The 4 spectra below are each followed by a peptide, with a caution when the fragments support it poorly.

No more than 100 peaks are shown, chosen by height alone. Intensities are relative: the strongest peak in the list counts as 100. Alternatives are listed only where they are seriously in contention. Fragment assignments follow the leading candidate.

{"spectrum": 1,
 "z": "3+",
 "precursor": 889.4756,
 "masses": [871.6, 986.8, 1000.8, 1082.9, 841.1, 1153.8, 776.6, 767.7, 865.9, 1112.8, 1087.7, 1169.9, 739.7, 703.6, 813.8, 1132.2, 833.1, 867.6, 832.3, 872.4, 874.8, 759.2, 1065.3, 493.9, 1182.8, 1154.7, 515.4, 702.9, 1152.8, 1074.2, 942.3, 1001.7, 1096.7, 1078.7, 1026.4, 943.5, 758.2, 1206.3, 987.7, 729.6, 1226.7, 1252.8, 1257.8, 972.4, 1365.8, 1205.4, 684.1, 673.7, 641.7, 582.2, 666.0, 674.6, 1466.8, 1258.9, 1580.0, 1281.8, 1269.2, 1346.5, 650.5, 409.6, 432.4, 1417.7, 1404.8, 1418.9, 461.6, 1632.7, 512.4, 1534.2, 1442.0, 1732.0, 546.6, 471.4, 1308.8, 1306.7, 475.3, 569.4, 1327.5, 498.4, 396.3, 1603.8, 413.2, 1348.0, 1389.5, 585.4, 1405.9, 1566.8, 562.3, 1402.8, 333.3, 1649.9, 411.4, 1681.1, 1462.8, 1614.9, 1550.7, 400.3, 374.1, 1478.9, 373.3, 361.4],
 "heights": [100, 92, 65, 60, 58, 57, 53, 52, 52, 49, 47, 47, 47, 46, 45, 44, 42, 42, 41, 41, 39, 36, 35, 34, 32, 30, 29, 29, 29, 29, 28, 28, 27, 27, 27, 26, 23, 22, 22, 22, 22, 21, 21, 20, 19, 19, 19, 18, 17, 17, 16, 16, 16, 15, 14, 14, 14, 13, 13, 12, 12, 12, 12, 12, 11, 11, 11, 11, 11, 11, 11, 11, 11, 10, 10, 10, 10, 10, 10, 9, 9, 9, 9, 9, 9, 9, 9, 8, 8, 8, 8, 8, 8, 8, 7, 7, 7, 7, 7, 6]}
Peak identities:
- y4, 475.3
- y5 +S, 562.3
- y7 +TL, 776.6
- y9 +PI, 986.8
- y9^2+, 493.9
- y10 +T, 1087.7
- y17^3+, 641.7
- y18^2+ +E, 1026.4
- y19^2+ +I, 1082.9
- y20^2+ +V, 1132.2
- y21^2+ +T, 1182.8
- b7^2+, 373.3
- b13, 1466.8
- b14 +I, 1580.0
- b15 +T, 1681.1
- b15^2+, 841.1
- b20^2+, 1096.7
- y9 isotope, 987.7
Ranked matches:
1. TNSTVIEVSYEKDITPITLSTLNK | about even
2. TNSTVIEVSYEKDITPITLSTINK | about even
These differ only by I and L, which have the same mass.
Precursor neutral mass: 2665.405 Da

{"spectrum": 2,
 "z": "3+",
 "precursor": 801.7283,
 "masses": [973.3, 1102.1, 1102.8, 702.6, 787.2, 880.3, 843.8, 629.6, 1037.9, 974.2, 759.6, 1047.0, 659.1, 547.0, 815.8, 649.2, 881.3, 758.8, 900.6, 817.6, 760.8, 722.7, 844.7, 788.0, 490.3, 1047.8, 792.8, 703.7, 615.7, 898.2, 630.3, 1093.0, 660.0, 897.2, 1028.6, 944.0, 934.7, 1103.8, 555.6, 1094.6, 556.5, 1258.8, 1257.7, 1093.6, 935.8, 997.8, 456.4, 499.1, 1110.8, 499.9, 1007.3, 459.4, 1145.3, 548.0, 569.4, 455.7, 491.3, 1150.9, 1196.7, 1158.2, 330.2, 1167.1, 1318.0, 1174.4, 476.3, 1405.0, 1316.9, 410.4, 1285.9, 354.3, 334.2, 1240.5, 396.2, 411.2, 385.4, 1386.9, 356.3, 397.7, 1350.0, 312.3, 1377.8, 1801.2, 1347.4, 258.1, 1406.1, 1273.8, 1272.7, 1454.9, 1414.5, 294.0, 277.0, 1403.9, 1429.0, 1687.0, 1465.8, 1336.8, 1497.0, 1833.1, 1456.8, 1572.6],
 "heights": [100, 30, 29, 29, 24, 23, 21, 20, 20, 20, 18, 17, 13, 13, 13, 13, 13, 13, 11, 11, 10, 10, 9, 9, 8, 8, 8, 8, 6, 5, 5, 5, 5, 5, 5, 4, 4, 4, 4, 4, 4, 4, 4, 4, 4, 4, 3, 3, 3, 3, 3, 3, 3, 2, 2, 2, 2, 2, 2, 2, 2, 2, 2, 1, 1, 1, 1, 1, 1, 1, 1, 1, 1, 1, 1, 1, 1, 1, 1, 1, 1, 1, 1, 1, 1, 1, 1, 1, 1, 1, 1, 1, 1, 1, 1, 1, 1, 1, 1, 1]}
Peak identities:
- y13^2+, 817.6
- y16^2+ +PTI, 973.3
- y16^3+, 649.2
- y17^2+ +E, 1037.9
- y18^2+ +E, 1102.1
- b4, 459.4
- y17-H2O^2+, 1028.6
- y18-H2O^2+, 1093.0
Ranked matches:
1. AEEEPTILNSEKPEENWLFK | highly likely
Error: -0.5 ppm
Share of listed intensity explained: 28%
Precursor neutral mass: 2402.163 Da

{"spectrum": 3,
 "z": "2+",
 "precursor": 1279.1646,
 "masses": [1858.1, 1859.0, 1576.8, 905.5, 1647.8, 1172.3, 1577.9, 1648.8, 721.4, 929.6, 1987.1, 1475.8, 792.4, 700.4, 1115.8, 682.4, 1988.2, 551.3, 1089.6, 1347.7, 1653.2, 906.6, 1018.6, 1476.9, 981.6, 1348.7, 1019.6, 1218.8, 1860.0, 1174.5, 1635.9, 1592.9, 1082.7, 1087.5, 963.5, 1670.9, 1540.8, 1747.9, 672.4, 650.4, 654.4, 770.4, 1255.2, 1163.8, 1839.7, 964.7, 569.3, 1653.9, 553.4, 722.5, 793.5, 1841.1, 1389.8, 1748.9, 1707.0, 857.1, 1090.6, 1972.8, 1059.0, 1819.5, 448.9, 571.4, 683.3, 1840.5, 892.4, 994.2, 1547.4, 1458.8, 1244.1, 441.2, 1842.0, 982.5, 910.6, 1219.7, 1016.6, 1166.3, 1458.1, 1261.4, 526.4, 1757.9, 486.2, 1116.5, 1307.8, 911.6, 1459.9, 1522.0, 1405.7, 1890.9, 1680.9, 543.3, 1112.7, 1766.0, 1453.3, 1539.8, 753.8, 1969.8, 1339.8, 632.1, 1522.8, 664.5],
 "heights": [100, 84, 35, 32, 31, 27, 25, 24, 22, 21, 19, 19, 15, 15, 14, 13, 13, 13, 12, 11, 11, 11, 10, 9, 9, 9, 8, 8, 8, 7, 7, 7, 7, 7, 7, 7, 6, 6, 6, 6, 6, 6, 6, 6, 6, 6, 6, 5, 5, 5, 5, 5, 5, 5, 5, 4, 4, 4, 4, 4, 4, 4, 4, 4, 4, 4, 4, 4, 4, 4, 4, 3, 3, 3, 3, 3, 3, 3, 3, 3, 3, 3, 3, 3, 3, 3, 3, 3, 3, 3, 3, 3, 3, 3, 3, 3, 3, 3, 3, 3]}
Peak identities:
- y5, 551.3
- y6 +V, 650.4
- y7 +A, 721.4
- y8 +A, 792.4
- y9 +L, 905.5
- y10 +I, 1018.6
- y11 +A, 1089.6
- y12 +E, 1218.8
- y13 +E, 1347.7
- y14 +Q, 1475.8
- y15 +T, 1576.8
- y16 +A, 1647.8
- y18 +PI, 1858.1
- y18^2+, 929.6
- y19 +E, 1987.1
- y21^2+ +GW, 1115.8
- y22^2+ +L, 1172.3
- b5, 571.4
- b6 +E, 700.4
- b8 +PI, 910.6
- b9 +A, 981.6
- b10 +T, 1082.7
- b12 +QE, 1339.8
- b14 +EA, 1539.8
- b16 +IL, 1766.0
- y14-NH3, 1458.8
- y18-NH3, 1841.1
- b5-H2O, 553.4
- b6-H2O, 682.4
- b8-H2O, 892.4
- b9-H2O, 963.5
- b15-NH3, 1635.9
- b16-H2O, 1747.9
- a5, 543.3
- a6, 672.4
- y7 isotope, 722.5
- y8 isotope, 793.5
- y9 isotope, 906.6
- b9 isotope, 982.5
- y11 isotope, 1090.6
- y12 isotope, 1219.7
- y13 isotope, 1348.7
- y14-NH3 isotope, 1459.9
- y14 isotope, 1476.9
- y15 isotope, 1577.9
- y16 isotope, 1648.8
- y18-NH3 isotope, 1842.0
- y18 isotope, 1859.0
- y19 isotope, 1988.2
Ranked matches:
1. TLLGWEPIATQEEAILAAVDSMAK | almost certain
Error: +0.0 ppm
Share of listed intensity explained: 76%
Precursor neutral mass: 2556.315 Da

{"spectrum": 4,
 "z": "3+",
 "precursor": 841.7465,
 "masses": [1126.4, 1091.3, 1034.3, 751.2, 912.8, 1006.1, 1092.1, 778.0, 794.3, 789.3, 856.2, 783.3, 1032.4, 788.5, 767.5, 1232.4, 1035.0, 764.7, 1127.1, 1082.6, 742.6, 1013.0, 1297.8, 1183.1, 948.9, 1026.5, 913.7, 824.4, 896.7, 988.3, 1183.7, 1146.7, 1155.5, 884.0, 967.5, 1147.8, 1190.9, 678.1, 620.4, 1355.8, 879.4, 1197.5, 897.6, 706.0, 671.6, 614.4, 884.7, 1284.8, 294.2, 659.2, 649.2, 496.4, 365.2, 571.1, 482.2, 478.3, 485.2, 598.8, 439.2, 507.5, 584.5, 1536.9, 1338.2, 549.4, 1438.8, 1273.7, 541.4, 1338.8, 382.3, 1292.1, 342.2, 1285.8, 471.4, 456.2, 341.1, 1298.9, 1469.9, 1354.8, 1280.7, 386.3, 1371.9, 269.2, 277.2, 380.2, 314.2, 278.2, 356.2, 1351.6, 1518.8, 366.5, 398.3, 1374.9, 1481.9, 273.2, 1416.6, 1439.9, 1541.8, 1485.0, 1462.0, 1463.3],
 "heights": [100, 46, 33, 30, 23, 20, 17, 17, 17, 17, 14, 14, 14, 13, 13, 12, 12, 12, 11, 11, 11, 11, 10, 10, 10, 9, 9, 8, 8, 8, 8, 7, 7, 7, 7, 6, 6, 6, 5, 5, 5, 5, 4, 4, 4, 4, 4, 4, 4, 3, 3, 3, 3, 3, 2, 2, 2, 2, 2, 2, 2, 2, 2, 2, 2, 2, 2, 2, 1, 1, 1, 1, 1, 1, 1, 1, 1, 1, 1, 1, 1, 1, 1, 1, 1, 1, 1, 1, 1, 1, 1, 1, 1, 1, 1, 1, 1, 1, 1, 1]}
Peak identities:
- y2 +FK, 294.2
- y3 +A, 365.2
- y4 +L, 478.3
- y7 +FAA, 767.5
- y8 +E, 896.7
- y9 +A, 967.5
- y12 +DDS, 1284.8
- y13 +A, 1355.8
- y14^2+ +K, 742.6
- y15^2+ +A, 778.0
- y17^2+ +VI, 884.0
- y18^2+ +E, 948.9
- y19^2+ +E, 1013.0
- y21^2+ +PE, 1126.4
- y21^3+, 751.2
- y22^2+ +N, 1183.1
- y22^3+, 789.3
- b8, 856.2
- b19^2+, 988.3
- b5-NH3, 482.2
- y8 isotope, 897.6
- y12 isotope, 1285.8
Ranked matches:
1. ASNPEEEVIAKADDSAEFAALAFK | almost certain
Error: +0.0 ppm
Share of listed intensity explained: 40%
Precursor neutral mass: 2522.218 Da

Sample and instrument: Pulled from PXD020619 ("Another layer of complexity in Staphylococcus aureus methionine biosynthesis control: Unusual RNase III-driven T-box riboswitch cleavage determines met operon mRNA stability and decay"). The sample under study is from Staphylococcus aureus subsp. aureus str. Newman. The digestion used trypsin. Fragment masses are of low resolution, good to about 0.5 m/z.